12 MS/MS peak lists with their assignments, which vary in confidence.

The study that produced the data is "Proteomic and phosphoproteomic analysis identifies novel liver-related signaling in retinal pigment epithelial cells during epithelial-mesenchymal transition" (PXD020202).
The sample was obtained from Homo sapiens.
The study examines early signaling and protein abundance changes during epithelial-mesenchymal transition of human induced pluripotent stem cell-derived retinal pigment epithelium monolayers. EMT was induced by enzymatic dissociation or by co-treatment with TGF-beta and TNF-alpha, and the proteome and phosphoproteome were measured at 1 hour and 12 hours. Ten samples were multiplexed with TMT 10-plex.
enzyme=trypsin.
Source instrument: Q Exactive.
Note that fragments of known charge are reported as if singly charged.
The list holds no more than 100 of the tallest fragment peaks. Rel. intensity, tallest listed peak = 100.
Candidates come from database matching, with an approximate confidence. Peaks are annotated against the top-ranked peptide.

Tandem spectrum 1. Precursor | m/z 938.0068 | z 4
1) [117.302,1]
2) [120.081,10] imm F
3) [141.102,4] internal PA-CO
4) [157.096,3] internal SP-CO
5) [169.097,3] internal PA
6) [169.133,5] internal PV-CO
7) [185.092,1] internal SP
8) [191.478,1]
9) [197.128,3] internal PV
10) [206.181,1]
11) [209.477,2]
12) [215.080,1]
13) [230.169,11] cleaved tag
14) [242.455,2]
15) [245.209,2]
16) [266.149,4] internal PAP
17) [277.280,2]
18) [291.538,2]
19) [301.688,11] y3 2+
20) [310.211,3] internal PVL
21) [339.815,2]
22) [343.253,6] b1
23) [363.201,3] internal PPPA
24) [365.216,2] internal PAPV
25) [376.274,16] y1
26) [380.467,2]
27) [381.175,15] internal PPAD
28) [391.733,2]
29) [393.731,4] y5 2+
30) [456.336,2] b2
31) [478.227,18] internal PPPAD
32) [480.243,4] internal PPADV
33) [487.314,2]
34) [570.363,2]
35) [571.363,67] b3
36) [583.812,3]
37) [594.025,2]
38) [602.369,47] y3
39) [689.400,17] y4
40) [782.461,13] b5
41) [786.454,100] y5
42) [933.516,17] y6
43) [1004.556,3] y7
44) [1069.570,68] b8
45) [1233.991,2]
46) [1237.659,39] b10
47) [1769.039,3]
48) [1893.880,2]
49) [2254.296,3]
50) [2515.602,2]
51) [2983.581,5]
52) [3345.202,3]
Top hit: (+229.16)-ILDPNTGEPAPVLSSPPPADVSTFLAFPSPEK(+229.16), 90%
Monoisotopic mass: 3748.0017 Da
Precursor error: -1.0 ppm
Backbone bonds with an ion: 12 of 31
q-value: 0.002
Species: Homo sapiens

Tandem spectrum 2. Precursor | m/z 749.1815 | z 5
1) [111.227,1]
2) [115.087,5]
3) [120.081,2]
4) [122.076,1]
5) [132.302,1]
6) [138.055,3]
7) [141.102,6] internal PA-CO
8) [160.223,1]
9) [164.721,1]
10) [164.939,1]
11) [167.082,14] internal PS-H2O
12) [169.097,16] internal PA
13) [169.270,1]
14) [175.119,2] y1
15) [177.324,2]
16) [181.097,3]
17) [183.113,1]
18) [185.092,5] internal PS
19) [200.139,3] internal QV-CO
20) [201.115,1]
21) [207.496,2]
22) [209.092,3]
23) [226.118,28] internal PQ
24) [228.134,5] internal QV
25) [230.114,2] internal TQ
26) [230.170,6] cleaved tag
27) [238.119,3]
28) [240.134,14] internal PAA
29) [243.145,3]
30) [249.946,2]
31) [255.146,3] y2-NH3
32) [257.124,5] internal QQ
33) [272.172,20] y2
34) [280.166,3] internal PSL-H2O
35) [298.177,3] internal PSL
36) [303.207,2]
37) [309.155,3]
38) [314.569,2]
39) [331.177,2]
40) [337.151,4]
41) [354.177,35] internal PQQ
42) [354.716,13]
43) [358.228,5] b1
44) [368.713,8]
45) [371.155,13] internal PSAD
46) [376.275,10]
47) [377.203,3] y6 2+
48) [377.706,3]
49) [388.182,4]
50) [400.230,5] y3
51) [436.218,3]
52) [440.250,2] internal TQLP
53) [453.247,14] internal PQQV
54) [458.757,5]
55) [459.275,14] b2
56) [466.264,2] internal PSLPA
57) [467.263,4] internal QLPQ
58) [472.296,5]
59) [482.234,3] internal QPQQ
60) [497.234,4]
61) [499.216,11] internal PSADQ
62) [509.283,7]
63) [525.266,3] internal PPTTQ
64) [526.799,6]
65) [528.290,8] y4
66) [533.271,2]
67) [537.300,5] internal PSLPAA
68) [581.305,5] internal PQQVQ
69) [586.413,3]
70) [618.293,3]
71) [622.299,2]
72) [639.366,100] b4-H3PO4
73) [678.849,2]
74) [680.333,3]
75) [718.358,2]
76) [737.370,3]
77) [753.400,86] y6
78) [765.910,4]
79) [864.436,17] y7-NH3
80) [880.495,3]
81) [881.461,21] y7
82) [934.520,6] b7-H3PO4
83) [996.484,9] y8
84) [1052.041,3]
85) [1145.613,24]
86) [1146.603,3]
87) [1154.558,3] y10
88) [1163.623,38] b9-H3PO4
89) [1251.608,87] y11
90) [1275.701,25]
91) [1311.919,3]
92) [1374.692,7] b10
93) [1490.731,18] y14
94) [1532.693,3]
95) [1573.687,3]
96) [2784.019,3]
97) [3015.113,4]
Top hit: (+229.16)-QTPT(+79.97)PPTTQLPQQVQPSLPAAPSADQPQQQPR, 98%
Monoisotopic mass: 3740.8726 Da
Precursor error: -0.4 ppm
Backbone bonds with an ion: 13 of 31
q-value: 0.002
Species: Homo sapiens

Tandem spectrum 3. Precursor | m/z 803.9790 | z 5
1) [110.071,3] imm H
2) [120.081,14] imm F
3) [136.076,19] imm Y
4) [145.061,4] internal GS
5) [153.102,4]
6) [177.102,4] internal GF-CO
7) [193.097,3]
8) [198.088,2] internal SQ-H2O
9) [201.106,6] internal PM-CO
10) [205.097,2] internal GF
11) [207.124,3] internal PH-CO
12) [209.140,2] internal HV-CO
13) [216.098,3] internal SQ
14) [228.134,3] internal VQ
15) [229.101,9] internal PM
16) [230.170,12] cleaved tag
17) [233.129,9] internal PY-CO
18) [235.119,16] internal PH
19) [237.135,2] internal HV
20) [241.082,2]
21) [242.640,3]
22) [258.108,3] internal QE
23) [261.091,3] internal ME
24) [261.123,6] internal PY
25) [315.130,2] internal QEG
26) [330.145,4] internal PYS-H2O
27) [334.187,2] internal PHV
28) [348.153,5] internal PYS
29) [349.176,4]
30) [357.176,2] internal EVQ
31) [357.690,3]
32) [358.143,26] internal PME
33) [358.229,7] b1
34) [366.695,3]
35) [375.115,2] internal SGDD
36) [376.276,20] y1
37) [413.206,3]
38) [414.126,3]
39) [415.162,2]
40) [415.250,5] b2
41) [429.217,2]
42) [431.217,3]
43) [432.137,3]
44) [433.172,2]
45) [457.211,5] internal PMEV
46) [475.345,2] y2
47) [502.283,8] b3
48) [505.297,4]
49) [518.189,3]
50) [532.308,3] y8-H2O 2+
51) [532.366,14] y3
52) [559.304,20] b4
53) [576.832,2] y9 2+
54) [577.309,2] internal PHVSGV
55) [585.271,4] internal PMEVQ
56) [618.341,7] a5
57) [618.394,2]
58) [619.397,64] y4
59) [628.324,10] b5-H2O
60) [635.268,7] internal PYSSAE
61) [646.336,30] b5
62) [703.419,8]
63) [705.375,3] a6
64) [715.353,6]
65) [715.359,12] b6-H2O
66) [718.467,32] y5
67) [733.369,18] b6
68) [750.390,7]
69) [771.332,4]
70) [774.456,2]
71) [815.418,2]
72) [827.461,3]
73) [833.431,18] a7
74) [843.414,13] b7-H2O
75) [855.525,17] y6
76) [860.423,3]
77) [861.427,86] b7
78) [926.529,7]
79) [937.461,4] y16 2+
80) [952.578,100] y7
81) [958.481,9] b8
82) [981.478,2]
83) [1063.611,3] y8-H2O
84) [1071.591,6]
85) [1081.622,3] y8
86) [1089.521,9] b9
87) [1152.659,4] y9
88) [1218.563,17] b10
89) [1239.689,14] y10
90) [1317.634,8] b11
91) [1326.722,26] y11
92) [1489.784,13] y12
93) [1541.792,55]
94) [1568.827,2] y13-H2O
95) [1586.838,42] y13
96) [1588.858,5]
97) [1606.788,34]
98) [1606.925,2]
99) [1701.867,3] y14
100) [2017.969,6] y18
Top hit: (+229.16)-QGSGSSQPMEVQEGYGFGSGDDPYSSAEPHVSGVK(+229.16), 99%
Monoisotopic mass: 4014.8583 Da
Precursor error: +0.1 ppm
Backbone bonds with an ion: 27 of 34
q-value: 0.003
Species: Homo sapiens

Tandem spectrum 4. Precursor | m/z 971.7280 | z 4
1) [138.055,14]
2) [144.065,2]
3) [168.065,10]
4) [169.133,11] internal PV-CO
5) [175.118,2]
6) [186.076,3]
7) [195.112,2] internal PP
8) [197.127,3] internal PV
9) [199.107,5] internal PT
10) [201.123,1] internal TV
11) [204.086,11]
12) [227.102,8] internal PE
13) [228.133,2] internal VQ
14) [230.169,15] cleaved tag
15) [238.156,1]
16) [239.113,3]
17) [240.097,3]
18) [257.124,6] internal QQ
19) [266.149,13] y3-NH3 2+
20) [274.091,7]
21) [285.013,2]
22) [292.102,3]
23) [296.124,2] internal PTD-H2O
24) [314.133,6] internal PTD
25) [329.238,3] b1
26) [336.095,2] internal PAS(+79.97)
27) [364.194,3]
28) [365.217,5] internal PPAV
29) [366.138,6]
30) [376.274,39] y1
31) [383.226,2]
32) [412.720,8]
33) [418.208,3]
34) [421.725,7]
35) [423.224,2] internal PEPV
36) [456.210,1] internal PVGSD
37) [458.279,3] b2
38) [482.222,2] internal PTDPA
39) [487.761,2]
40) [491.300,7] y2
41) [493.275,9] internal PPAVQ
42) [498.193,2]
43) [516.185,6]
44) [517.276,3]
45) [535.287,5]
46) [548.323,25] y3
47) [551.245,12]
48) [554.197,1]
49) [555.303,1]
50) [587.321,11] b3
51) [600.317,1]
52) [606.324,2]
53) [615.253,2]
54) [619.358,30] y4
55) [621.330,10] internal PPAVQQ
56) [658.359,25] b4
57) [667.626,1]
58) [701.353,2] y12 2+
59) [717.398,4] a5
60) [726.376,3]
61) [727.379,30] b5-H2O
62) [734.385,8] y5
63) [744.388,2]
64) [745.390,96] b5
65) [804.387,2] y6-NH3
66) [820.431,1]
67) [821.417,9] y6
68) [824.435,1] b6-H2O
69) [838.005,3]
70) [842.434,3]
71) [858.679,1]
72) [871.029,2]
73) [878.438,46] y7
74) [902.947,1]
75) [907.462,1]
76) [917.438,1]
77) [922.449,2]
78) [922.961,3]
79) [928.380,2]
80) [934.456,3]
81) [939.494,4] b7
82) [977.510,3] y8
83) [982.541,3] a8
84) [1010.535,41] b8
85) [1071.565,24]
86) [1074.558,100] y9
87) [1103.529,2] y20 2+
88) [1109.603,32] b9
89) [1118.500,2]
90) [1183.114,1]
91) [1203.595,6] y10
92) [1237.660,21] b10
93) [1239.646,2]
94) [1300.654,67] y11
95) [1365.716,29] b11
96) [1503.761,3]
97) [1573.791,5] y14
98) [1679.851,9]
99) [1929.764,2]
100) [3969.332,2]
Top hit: (+229.16)-VEEASPPAVQQPTDPAS(+79.97)PTVATTPEPVGSDAGDK(+229.16), 80% or (+229.16)-VEEASPPAVQQPTDPASPT(+79.97)VATTPEPVGSDAGDK(+229.16), 10% or (+229.16)-VEEASPPAVQQPT(+79.97)DPASPTVATTPEPVGSDAGDK(+229.16), 5%
Positional isomers that this scan does not fully resolve.
Species: Homo sapiens

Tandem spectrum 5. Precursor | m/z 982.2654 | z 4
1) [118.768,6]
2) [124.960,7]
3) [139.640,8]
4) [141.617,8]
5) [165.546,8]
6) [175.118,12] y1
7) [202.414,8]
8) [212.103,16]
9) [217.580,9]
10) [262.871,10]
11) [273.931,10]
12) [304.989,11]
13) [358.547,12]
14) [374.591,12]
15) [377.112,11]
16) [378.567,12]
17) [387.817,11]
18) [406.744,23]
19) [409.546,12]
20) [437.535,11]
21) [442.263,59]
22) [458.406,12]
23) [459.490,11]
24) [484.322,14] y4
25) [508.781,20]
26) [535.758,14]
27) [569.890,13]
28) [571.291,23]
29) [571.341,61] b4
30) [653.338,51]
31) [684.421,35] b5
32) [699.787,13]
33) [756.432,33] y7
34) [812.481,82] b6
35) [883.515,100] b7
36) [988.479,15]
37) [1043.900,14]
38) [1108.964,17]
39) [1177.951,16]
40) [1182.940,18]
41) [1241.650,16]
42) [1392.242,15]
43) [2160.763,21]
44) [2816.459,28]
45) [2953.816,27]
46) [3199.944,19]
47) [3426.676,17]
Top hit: (+229.16)-AQAALQAVNSVQSGNLALAASAAAVDAGMAM(+15.99)AGQSPVLR, 30% or (+229.16)-AQAALQAVNSVQSGNLALAASAAAVDAGM(+15.99)AMAGQSPVLR, 25% or something unlisted, 45%
Positional isomers that this scan does not fully resolve.

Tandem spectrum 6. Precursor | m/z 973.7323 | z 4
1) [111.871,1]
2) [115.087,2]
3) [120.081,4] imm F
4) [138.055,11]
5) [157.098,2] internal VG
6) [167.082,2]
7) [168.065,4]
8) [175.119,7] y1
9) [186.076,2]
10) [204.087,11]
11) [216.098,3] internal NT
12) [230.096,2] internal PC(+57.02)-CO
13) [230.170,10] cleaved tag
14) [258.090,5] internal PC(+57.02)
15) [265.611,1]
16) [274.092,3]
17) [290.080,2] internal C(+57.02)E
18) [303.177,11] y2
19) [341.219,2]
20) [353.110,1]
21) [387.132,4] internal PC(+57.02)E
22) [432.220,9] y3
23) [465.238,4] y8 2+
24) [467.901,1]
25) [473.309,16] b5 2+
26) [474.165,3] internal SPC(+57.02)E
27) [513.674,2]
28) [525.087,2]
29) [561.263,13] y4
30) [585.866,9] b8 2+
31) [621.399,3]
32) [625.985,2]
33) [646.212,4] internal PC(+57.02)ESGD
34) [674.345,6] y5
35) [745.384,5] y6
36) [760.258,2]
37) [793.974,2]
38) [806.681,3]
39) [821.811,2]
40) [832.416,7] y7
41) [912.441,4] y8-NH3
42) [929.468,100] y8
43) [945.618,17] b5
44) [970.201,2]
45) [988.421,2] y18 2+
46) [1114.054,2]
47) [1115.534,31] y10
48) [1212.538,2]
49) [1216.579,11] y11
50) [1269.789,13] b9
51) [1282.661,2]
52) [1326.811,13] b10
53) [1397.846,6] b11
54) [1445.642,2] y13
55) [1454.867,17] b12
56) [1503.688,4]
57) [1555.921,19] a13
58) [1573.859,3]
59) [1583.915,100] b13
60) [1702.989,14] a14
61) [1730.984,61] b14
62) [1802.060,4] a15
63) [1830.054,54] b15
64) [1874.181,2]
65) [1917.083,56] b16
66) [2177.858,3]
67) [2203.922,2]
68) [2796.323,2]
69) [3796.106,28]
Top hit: (+229.16)-SATVK(+229.16)PGAVGAGEFVSPC(+57.02)ESGDNTGEPSALEEQR, 99%
Monoisotopic mass: 3890.8998 Da
Precursor error: +0.1 ppm
Backbone bonds with an ion: 21 of 33
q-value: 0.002
Species: Homo sapiens

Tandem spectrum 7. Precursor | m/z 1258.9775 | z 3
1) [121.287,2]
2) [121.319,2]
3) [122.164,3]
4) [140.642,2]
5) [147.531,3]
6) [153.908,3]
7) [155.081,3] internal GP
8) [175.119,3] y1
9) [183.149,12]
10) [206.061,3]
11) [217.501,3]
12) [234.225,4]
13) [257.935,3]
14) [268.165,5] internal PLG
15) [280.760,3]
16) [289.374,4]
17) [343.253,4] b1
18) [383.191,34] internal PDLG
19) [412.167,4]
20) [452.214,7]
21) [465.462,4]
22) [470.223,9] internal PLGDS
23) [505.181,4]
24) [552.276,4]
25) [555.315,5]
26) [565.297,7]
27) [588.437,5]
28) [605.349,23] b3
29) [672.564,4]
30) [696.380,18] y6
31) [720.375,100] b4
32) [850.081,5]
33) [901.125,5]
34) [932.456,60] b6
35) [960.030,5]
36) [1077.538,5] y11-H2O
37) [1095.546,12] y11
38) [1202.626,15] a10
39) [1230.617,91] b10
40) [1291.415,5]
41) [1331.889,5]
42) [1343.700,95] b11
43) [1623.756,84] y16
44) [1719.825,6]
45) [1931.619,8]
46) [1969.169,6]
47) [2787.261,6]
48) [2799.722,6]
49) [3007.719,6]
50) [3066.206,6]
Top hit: (+229.16)-LFDDPDLGGAIPLGDSLLLPAAC(+57.02)ESGGPTPSLSHR, 90%
Monoisotopic mass: 3773.9137 Da
Precursor error: -0.8 ppm
Backbone bonds with an ion: 10 of 34
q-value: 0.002
Species: Homo sapiens

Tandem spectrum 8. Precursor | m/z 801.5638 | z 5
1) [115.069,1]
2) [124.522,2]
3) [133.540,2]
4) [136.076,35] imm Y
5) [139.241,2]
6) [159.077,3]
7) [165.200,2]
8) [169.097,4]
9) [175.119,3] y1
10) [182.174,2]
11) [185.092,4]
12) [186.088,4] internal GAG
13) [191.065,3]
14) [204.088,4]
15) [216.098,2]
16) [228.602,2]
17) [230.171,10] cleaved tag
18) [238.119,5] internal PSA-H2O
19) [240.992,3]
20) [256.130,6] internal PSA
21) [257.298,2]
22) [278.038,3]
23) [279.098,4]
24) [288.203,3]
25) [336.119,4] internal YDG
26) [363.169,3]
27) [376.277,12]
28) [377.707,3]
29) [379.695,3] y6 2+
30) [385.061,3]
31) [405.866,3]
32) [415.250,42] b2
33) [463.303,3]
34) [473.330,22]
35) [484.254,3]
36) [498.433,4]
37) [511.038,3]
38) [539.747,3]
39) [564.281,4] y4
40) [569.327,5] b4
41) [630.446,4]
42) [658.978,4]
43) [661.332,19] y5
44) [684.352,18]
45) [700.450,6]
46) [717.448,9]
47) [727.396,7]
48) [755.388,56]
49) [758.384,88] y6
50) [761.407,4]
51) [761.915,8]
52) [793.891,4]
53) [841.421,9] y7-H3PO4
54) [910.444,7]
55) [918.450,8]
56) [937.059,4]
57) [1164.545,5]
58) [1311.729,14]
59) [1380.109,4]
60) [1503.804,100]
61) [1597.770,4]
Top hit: (+229.16)-GQPGNAYDGAGQPSAAYLSMSQGAVANANST(+79.97)PPPYER, 45% or (+229.16)-GQPGNAY(+79.97)DGAGQPSAAYLSMSQGAVANANSTPPPYER, 10% or something unlisted, 45%
Positional isomers that this scan does not fully resolve.

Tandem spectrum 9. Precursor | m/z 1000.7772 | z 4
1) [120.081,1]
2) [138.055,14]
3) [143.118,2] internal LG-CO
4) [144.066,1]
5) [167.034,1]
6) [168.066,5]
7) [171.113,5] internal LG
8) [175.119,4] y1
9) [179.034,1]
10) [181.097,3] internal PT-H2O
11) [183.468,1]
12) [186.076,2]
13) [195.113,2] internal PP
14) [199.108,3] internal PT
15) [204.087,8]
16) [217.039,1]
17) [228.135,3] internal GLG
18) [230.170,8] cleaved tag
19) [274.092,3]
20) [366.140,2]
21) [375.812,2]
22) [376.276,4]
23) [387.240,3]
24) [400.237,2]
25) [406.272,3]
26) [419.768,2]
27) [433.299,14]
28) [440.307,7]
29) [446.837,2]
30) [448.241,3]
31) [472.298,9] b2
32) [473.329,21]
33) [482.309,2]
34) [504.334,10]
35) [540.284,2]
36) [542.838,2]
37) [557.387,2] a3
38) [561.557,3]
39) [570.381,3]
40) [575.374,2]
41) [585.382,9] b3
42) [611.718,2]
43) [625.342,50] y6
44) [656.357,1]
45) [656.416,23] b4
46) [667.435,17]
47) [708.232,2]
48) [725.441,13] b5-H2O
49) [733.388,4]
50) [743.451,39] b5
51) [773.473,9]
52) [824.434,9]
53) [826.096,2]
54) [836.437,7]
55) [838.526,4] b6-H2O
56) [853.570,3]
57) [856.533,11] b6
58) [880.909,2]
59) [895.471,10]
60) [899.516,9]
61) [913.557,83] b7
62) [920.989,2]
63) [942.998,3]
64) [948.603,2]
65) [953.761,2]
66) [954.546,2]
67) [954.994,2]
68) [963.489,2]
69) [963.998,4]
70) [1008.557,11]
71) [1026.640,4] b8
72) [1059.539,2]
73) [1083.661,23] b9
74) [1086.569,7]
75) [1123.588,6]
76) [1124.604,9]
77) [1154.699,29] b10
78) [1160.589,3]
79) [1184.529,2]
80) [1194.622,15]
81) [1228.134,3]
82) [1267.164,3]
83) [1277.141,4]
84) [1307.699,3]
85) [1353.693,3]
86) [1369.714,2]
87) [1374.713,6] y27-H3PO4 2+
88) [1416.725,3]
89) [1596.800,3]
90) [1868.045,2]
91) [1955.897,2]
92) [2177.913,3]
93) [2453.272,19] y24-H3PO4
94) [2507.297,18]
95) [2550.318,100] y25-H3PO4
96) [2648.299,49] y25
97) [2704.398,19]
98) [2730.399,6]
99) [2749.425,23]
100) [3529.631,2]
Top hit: (+229.16)-LELASLGLGAPTPPSGLSQGPTSWLRPPPTS(+79.97)PGPQAR, 80% or (+229.16)-LELASLGLGAPTPPSGLSQGPTSWLRPPPT(+79.97)SPGPQAR, 10% or something unlisted, 10%
Positional isomers that this scan does not fully resolve.
Species: Homo sapiens

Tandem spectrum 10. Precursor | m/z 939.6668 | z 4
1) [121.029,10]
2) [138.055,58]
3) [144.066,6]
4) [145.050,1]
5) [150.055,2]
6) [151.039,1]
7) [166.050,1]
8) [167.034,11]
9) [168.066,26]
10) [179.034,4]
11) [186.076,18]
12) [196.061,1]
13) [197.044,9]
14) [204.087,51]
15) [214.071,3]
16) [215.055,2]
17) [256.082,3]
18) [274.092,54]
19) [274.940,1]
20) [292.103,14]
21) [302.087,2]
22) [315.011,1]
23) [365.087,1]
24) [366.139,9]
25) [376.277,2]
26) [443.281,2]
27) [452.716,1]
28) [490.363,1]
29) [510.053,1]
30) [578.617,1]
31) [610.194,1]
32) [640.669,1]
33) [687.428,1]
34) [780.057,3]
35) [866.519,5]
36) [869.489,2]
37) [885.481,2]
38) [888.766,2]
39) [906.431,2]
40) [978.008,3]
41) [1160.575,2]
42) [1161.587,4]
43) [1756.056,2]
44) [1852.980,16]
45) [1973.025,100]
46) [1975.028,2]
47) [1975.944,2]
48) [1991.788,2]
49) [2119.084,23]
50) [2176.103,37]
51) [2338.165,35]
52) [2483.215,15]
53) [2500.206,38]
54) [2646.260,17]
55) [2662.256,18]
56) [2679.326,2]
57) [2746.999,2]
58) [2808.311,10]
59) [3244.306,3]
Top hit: no reliable match

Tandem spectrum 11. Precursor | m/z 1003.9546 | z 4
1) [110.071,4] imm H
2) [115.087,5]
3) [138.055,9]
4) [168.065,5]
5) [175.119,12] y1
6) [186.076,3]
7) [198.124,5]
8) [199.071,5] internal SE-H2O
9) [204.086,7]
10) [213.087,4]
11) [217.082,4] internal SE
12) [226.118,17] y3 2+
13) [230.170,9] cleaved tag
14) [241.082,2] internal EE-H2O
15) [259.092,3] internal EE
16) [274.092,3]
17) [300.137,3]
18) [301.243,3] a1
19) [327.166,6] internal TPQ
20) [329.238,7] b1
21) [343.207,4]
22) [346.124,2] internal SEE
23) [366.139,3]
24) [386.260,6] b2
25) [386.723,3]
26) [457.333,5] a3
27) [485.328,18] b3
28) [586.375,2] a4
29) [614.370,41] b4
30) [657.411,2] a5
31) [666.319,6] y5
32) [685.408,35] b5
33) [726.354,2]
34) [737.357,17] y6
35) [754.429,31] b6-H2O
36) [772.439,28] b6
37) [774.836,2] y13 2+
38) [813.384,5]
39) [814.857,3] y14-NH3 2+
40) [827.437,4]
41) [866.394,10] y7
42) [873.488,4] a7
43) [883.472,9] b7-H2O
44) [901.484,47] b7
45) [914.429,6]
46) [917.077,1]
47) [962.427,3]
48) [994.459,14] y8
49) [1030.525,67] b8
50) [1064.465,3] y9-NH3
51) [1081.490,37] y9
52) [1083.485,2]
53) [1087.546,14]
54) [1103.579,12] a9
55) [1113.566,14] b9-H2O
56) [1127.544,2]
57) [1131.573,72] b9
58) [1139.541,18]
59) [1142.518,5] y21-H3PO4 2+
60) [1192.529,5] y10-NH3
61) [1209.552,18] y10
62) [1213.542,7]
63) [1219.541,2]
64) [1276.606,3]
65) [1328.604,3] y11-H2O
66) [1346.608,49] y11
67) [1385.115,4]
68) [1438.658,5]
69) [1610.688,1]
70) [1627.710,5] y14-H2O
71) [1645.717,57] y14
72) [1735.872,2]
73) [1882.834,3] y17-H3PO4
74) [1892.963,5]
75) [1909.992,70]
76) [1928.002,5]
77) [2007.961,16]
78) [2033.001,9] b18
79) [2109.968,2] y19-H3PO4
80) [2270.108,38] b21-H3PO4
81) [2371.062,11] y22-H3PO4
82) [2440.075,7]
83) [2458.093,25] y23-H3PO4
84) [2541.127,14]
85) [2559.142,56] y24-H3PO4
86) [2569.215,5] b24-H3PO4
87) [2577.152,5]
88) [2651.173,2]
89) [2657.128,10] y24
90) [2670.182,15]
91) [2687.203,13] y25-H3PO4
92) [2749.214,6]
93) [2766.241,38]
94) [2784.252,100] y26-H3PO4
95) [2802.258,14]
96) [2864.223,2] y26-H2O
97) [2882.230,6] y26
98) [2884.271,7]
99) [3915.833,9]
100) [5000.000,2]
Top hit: (+229.16)-VGVEASEETPQTSSSSARPGT(+79.97)PSDHQSQEASQFER, 98%
Monoisotopic mass: 4011.7922 Da
Precursor error: -0.7 ppm
Backbone bonds with an ion: 22 of 34
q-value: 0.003
Species: Homo sapiens

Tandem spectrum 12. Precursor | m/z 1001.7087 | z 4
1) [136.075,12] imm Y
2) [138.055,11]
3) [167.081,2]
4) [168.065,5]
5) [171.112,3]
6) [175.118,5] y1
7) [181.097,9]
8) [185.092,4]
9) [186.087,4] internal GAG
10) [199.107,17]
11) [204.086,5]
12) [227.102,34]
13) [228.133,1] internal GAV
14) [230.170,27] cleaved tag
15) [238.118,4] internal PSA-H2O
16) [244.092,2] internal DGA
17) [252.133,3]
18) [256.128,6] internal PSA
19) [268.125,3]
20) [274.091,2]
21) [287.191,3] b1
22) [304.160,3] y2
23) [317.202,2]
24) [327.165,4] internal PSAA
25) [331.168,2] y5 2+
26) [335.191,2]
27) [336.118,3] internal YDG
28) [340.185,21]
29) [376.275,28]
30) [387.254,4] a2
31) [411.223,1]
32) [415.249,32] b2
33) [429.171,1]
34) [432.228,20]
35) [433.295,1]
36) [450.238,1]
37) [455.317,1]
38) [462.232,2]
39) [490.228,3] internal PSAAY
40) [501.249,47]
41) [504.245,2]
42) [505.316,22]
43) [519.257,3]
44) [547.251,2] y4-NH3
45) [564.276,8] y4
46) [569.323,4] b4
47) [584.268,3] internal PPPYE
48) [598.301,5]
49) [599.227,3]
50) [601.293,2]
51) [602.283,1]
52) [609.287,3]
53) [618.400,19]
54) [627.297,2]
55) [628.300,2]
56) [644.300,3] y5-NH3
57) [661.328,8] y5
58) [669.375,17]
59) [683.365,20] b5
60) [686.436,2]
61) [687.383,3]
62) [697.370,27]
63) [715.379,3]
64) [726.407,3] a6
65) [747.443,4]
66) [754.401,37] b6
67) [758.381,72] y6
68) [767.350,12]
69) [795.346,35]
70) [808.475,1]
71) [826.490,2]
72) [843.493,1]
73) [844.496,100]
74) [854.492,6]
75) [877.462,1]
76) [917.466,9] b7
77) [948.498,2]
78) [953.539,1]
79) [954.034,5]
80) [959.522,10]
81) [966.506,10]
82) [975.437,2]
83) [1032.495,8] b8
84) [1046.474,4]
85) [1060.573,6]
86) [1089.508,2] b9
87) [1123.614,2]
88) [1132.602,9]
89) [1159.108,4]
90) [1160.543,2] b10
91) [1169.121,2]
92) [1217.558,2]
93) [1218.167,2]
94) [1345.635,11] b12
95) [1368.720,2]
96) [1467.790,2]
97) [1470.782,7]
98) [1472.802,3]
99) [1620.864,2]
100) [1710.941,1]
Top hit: (+229.16)-GQPGNAYDGAGQPSAAYLSMSQGAVANANST(+79.97)PPPYER, 55% or (+229.16)-GQPGNAYDGAGQPSAAYLSMSQGAVANANS(+79.97)TPPPYER, 25% or (+229.16)-GQPGNAYDGAGQPSAAY(+79.97)LSMSQGAVANANSTPPPYER, 5% or something unlisted, 15%
Positional isomers that this scan does not fully resolve.
Species: Homo sapiens